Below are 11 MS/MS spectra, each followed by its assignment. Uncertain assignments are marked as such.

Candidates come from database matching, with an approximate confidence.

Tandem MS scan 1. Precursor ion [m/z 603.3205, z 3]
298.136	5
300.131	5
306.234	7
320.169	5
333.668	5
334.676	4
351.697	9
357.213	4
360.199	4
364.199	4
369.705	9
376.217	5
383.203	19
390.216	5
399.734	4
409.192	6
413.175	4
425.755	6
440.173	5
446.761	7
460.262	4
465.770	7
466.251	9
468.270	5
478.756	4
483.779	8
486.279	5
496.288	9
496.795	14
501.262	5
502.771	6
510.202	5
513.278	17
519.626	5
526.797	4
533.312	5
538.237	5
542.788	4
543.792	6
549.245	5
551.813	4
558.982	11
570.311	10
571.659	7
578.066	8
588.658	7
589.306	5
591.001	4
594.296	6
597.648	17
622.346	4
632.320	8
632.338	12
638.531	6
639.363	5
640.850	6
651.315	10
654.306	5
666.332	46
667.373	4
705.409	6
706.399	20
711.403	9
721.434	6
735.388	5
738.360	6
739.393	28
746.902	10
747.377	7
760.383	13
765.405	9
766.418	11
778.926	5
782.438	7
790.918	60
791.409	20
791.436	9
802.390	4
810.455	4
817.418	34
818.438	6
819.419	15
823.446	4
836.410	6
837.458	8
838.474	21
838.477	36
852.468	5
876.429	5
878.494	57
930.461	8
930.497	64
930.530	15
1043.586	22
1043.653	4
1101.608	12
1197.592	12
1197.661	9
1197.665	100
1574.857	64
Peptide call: VKEGDHVIIGQC(+57.02)RPLS
Certainty: 99%
Competing matches: -
Interpreted peaks: y5 (632.320), y6 (760.383), y7 (817.418), y8 (930.497), y9 (1043.586), y14 2+ (790.918), b3 (357.213), b6 (666.332), b6 2+ (333.668), b7 (765.405), b7 2+ (383.203), b8 (878.494), b9 2+ (496.288), b13 2+ (746.902), y9-H2O 2+ (513.278), b7-H2O (747.377), p-NH3 3+ (597.648)

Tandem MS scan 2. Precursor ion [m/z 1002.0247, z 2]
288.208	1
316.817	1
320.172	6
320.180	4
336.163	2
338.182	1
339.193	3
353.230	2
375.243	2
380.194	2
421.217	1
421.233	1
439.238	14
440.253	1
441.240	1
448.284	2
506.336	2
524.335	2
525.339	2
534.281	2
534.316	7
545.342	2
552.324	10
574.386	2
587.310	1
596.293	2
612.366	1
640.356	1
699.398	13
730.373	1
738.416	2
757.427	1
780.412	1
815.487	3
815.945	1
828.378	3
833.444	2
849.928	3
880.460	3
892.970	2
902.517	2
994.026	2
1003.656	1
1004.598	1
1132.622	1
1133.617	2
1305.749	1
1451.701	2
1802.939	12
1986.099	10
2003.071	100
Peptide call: SLHTLFGDELC(+57.02)K(+57.02)VASLR
Certainty: 25%
Competing matches: SLHTLFGDE(+57.02)LC(+57.02)KVASLR, 10%
These differ only in where the modification sits.
Interpreted peaks (first sequence): y2 (288.208), y3 (375.243), y5 (545.342), y9 (1132.622), y14 2+ (833.444), y15 (1802.939), b3 (338.182), b4 (439.238), b5 (552.324), b6 (699.398), y15-H2O 2+ (892.970), b3-H2O (320.172), b4-H2O (421.217), b5-H2O (534.316), b15-NH3 2+ (849.928), y9 iso1 (1133.617)

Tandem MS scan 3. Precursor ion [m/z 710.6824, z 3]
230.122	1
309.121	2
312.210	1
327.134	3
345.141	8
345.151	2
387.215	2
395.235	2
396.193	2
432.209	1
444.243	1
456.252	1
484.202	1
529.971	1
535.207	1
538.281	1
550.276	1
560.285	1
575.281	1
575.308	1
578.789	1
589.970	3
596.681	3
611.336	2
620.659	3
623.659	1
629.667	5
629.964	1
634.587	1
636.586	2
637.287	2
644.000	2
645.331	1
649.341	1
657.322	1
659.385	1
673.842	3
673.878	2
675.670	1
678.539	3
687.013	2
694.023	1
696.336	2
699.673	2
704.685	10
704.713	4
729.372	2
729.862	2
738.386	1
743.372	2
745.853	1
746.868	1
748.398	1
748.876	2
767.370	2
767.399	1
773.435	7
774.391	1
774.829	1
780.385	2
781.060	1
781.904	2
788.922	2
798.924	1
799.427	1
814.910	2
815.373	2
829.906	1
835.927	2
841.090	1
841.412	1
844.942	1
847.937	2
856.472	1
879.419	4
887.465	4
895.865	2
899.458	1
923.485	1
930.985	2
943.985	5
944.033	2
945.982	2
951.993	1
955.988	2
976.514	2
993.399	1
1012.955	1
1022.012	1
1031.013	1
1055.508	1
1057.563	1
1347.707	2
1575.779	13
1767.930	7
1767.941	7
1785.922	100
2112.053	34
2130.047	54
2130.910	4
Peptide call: AN(+0.98)GTPITQGVDTSNPTKEGNK
Certainty: 95%
Competing matches: -
Interpreted peaks: y5 (575.308), y7 (773.435), y7 2+ (387.215), y8 (887.465), y8 2+ (444.243), y10 2+ (538.281), y12 2+ (645.331), y13 2+ (673.842), y15 (1575.779), y16 2+ (844.942), y17 (1785.922), y18 2+ (943.985), y20 3+ (687.013), b4 (345.141), b9 (841.412), b11 (1055.508), y16-H2O 2+ (835.927), y17-H2O (1767.930), b4-H2O (327.134), b8-NH3 (767.370), p-H2O 3+ (704.685), p (2130.047), PTKE internal (456.252)

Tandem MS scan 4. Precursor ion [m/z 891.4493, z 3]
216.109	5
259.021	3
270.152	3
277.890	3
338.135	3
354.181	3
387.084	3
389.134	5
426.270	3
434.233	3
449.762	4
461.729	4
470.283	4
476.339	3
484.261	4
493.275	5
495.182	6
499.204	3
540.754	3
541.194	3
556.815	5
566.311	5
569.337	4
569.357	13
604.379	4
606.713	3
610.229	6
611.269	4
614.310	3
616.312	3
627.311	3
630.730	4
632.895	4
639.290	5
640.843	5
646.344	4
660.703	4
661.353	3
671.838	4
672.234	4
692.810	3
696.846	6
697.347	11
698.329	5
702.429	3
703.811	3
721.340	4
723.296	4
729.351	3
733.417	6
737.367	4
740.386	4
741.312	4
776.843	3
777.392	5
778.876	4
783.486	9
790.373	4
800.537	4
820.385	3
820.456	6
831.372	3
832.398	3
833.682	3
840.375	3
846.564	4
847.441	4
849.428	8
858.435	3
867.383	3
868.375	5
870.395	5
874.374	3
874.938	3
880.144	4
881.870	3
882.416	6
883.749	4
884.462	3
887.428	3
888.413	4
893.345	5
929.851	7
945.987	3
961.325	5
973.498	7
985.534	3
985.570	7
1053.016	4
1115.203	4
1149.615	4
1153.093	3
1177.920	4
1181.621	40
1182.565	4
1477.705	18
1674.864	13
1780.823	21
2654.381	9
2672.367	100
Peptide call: (+57.02)-NAKVVTIDSYEDVPTYSEESLKK
Certainty: 20%
Competing matches: NAK(+57.02)VVTIDSYEDVPTYSEESLKK, 15%
These differ only in where the modification sits.
Interpreted peaks (first sequence): y5 (604.379), y6 (733.417), y7 (820.456), y10 (1181.621), y11 2+ (640.843), b4 (470.283), b5 (569.337), b7 (783.486), b8 2+ (449.762), b9 (985.534), b9 2+ (493.275), b12 2+ (696.846), b3-NH3 (354.181), b9-H2O 2+ (484.261), b13-H2O 2+ (737.367), p (2672.367), b12 2+ iso1 (697.347)

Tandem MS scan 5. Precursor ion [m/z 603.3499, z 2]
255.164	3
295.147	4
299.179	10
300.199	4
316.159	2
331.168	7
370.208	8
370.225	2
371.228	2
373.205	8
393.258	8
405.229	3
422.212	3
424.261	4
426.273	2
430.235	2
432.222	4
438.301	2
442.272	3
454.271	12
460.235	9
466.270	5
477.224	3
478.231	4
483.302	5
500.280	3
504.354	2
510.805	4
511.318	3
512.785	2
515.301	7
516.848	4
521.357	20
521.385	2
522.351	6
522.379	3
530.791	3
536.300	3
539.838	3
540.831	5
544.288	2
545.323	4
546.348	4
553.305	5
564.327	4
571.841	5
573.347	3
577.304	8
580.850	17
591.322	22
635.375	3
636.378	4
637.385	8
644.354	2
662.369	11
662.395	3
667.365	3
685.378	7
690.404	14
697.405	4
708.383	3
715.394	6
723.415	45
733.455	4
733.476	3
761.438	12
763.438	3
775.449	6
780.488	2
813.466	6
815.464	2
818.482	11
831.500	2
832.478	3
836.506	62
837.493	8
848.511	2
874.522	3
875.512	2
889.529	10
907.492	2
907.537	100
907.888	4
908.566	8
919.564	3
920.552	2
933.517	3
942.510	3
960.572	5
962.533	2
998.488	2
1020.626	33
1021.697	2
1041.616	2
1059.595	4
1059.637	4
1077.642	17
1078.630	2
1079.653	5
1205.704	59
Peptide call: (+57.02)-AGIALSDKFVK
Certainty: 65%
Competing matches: -
Interpreted peaks: y3 (393.258), y4 (521.357), y5 (636.378), y6 (723.415), y7 (836.506), y8 (907.537), y8 2+ (454.271), y9 (1020.626), y9 2+ (510.805), y10 (1077.642), b3 (299.179), b4 (370.208), b5 (483.302), b8 (813.466), b10 (1059.595), y7-H2O (818.482), y8-H2O (889.529), y10-H2O (1059.637), b9-H2O (942.510), p (1205.704), SDKF internal (478.231)

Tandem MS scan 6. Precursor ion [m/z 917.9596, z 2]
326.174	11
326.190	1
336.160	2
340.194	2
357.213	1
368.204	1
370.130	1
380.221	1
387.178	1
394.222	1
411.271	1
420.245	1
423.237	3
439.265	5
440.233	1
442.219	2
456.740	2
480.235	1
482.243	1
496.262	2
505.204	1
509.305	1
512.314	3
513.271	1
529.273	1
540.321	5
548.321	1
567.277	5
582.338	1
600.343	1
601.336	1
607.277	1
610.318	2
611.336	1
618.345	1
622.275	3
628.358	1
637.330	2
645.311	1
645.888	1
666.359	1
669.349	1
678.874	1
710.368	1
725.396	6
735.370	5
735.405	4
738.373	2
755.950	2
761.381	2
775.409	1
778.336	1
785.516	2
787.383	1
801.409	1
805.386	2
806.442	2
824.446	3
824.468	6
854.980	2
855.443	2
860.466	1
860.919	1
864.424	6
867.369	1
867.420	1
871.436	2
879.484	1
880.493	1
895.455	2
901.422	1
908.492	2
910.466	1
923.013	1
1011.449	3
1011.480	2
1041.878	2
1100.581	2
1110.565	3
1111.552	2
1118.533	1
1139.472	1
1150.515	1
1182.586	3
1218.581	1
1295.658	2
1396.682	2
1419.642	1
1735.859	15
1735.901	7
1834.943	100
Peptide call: VPEITNAVFEPASMMAK
Certainty: 90%
Competing matches: -
Interpreted peaks: y4 (480.235), y5 (567.277), y7 (735.370), y9 (1011.449), y10 (1110.565), y13 (1396.682), y16 (1735.859), b3 (326.174), b4 (439.265), b7 (725.396), b8 (824.446), b10 (1100.581), b6-NH3 (637.330), b8-H2O (806.442)

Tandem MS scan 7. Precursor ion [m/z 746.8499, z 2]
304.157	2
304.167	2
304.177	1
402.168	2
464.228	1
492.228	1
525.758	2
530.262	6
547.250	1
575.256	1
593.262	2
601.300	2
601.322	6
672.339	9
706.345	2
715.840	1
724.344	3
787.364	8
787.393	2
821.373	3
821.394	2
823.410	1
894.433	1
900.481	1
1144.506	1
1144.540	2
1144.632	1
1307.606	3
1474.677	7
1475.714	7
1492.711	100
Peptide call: K(+57.02)YDEIDAAPEER
Certainty: 35%
Competing matches: (+57.02)-KYDEIDAAPEER, 35%
These differ only in where the modification sits.
Interpreted peaks (first sequence): y2 (304.157), y4 (530.262), y5 (601.300), y6 (672.339), y7 (787.364), y10 (1144.506), y11 (1307.606), b4 (593.262), b5 (706.345), b6 (821.373), b4-H2O (575.256), p (1492.711)

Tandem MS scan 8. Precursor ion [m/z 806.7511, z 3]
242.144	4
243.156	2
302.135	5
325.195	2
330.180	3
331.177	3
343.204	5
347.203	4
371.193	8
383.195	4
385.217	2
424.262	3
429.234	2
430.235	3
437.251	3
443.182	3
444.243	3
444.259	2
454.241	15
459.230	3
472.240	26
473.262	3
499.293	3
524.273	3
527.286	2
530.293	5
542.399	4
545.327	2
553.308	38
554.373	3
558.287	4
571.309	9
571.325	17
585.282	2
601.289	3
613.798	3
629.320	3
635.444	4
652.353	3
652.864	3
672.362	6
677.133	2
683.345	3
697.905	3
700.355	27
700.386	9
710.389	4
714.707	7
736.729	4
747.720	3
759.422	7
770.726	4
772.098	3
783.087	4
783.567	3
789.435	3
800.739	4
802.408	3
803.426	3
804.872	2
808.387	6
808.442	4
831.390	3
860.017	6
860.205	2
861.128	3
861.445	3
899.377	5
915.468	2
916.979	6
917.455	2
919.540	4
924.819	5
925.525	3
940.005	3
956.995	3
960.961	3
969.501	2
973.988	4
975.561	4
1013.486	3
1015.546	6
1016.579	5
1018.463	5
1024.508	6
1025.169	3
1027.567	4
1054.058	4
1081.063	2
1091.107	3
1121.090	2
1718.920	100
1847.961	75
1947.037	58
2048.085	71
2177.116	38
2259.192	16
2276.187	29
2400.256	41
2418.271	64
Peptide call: AAVETVEPTTDSSIVDKSVNSIR
Certainty: 65%
Competing matches: -
Interpreted peaks: y12 2+ (652.864), y13 2+ (710.389), y16 (1718.920), y17 (1847.961), y18 (1947.037), y18 2+ (973.988), y19 (2048.085), y20 (2177.116), y21 (2276.187), b4 (371.193), b5 (472.240), b6 (571.309), b7 (700.355), y5-NH3 (571.325), y15-H2O 2+ (802.408), y17-H2O 2+ (915.468), y19-H2O 2+ (1015.546), y21-NH3 (2259.192), b5-H2O (454.241), b6-H2O (553.308), b19-NH3 2+ (956.995), b20-H2O 2+ (1013.486), a4 (343.204), a7 (672.362), p-H2O 3+ (800.739), p (2418.271), VDKS internal (430.235)

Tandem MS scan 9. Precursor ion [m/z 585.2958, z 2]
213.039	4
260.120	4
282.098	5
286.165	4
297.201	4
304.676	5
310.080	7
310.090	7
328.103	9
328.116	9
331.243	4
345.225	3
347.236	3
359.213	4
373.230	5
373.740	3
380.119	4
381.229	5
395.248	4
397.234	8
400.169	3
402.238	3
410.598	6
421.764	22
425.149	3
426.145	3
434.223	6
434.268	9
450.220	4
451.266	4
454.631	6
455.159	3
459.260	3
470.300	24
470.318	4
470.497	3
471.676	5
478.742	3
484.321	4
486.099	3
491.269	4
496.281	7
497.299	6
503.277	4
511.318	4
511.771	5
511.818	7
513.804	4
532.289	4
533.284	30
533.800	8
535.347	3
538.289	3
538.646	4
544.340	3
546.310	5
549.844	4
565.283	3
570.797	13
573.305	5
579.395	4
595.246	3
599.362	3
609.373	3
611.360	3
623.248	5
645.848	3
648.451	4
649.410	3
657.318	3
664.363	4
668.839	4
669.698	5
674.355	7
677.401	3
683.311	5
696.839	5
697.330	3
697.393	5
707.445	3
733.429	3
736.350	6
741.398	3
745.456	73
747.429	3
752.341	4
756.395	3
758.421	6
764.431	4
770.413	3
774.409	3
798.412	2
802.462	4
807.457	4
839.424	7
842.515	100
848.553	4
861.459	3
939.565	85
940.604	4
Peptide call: C(+39.99)SPPPTLSLSK
Certainty: 75%
Competing matches: -
Interpreted peaks: y3 (347.236), y4 (434.268), y7 (745.456), y7 2+ (373.230), y8 (842.515), y8 2+ (421.764), y9 (939.565), y10 2+ (513.804), b3 (328.103), b4 (425.149), b6 (623.248), b7 (736.350), b2-H2O (213.039), b3-H2O (310.090), PPTLS internal (496.281), PPTLSL internal (609.373)

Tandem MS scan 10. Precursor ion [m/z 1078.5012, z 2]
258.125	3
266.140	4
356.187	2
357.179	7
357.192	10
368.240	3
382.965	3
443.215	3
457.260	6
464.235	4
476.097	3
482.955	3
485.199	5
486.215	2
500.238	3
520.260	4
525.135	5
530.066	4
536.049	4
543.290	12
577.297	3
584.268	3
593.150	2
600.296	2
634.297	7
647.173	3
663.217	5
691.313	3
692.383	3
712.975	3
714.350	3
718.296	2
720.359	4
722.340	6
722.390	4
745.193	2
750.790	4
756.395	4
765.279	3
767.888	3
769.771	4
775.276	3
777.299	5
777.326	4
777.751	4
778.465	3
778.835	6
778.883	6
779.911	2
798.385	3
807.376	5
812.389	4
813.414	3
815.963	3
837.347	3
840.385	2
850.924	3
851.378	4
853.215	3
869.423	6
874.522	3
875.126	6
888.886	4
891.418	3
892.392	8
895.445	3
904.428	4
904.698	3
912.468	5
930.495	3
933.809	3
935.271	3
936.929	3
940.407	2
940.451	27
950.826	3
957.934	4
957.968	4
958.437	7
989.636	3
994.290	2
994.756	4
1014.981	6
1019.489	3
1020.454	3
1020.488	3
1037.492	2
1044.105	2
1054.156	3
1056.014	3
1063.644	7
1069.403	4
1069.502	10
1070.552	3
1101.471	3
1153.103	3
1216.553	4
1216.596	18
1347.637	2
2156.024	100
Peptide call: (+57.02)-AIDVSGPDGAPVQGNSGGGSSGGR
Certainty: 40%
Competing matches: -
Interpreted peaks: y6 (520.260), y8 (634.297), y11 (892.392), y12 (1020.454), y14 (1216.553), y19 2+ (807.376), y22 2+ (957.934), b3 (357.179), b5 (543.290), b6 (600.296), b8 (812.389), b10 (940.451), b11 (1037.492), y21-H2O 2+ (891.418), b9-H2O (851.378), b11-H2O (1019.489), p-H2O 2+ (1069.502), p (2156.024), y22 2+ iso1 (958.437), b11-H2O iso1 (1020.488)

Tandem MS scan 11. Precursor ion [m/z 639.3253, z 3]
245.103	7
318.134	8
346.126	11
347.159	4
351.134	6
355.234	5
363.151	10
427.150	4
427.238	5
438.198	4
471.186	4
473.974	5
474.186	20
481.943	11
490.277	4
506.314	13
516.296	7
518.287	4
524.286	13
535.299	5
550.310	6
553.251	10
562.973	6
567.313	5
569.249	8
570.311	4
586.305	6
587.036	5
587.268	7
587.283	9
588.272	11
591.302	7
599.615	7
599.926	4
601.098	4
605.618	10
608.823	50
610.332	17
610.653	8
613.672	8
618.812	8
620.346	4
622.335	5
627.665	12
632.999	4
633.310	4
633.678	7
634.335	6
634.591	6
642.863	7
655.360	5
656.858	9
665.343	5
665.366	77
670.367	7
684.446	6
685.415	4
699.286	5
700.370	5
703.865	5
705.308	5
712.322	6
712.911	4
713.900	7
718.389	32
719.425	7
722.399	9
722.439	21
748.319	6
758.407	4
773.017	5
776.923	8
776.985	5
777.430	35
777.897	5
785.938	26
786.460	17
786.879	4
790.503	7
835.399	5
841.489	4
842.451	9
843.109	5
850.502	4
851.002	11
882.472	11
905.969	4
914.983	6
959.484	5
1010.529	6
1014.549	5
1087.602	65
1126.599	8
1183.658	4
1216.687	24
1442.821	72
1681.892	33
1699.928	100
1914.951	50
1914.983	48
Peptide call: SEEQLLEGGDRELQK(+57.02)K
Certainty: 20%
Competing matches: SEEQLLEGGDRE(+57.02)LQKK, 10%
These differ only in where the modification sits.
Interpreted peaks (first sequence): y9 (1087.602), y10 2+ (608.823), y11 2+ (665.366), y12 (1442.821), y13 2+ (785.938), y14 (1699.928), y14 3+ (567.313), y15 2+ (914.983), b3 (346.126), b4 (474.186), b5 (587.268), b6 (700.370), y6-NH3 (841.489), y9-H2O 2+ (535.299), y11-NH3 2+ (656.858), y12-H2O 2+ (712.911), y13-H2O 2+ (776.923), y13-NH3 2+ (777.430), y14-H2O (1681.892), y15-H2O 2+ (905.969), b5-H2O (569.249), a3 (318.134)

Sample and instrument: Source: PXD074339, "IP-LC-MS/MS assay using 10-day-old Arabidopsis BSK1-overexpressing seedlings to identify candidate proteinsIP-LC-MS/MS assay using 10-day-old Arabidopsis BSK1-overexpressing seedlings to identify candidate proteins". The sample analysed here came from Arabidopsis thaliana. Seedling proteins extracted in sucrose/Tris buffer, anti-GFP magnetic bead immunoprecipitation, DTT reduction, iodoacetamide alkylation, trypsin digestion; Easy-nLC 1200 coupled to timsTOF Pro LC-MS/MS. Experimental condition: material: seedlings; time: 10 days; extract: anti-GFP immunoprecipitation. Protein digestion was performed with trypsin. The measurements used timsTOF Pro as the mass spectrometer and CID for fragmentation.